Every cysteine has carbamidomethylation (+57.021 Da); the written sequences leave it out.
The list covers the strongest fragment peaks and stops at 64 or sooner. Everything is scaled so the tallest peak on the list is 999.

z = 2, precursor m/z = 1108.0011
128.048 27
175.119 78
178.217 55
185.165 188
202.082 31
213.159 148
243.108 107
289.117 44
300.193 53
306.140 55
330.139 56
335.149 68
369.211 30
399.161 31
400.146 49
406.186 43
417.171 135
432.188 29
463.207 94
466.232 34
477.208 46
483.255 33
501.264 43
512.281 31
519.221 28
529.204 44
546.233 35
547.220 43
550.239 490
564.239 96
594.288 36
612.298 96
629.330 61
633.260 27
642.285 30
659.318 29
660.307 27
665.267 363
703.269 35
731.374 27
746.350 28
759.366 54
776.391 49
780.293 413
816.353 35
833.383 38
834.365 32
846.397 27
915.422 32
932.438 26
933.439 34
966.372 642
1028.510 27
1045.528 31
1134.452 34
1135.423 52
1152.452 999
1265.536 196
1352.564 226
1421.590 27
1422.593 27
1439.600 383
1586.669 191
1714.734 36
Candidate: LVSSNQFSSIWWDDSGACR - 99%
Molecular formula: C96H139N27O32S
Calculated mass: 2213.9800 Da
Intensity explained: 85%
Precursor neutral mass: 2213.988 Da
Peak labels: y1 175.12; y2 335.15; y3 406.19; y4 463.21; y5 550.24; y6 665.27; y7 780.29; y8 966.37; y9 1152.45; y10 1265.54; y11 1352.56; y12 1439.60; y13 1586.67; y14 1714.73; b2 213.16; b3 300.19; b5 501.26; b6 629.33; b7 776.39; y9-H2O 1134.45; y9-NH3 1135.42; y12-H2O 1421.59; b4-H2O 369.21; b5-H2O 483.26; b6-NH3 612.30; b7-NH3 759.37; b8-NH3 846.40; b9-H2O 932.44; b9-NH3 933.44; b10-H2O 1045.53; a2 185.17; int. SN 202.08; int. NQ 243.11; int. SSN 289.12; int. SNQ 330.14; int. SSNQ 417.17; int. SNQF 477.21; y12-H2O+i 1422.59

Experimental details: Recorded for this sample: run type: standard; material: synthetic tryptic peptide pool. Precursors were fragmented using HCD; instrument: Orbitrap Fusion ETD. The peptides are synthetic standards.